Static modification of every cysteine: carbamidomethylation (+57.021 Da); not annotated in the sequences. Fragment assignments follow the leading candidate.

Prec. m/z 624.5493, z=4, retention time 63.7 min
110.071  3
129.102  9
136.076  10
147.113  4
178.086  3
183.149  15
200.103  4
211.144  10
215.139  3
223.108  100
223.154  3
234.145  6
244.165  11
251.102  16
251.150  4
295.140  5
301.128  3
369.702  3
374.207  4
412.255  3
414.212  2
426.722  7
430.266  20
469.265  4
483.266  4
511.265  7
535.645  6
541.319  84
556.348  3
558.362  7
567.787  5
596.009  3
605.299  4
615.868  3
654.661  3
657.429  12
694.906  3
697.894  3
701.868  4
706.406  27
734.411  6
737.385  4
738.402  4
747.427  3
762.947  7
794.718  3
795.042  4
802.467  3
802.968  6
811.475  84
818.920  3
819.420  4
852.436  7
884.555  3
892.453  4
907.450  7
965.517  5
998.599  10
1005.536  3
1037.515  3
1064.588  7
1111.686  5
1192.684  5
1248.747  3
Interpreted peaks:
907.45	y15^2+
605.30	y15^3+
794.72	y19^3+
215.14	a2
136.08	immonium Y
Ranked matches:
* IEEYFPVKDENTDRDPMLQR, probability 0.45
* TGYDMDFLCRQLERDSLTFK, probability 0.10

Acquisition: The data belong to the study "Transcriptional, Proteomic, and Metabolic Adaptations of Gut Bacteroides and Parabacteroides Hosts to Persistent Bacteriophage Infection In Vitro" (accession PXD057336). Enzyme used for proteolysis: trypsin. Instrument = Orbitrap Exploris 480; fragmentation = HCD.